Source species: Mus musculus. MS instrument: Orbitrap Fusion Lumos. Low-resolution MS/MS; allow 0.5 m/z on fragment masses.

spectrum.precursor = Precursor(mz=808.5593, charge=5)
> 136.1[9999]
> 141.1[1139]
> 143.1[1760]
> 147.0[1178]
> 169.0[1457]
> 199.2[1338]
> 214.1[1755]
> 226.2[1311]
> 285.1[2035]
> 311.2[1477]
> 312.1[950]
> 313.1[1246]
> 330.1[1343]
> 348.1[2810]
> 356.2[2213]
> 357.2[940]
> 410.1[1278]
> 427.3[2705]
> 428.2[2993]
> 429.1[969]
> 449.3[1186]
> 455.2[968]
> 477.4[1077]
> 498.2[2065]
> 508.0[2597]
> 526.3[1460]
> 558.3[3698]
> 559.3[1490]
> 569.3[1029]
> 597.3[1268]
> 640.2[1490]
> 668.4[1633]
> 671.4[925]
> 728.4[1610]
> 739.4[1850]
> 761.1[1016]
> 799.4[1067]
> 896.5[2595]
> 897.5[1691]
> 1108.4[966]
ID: no confident match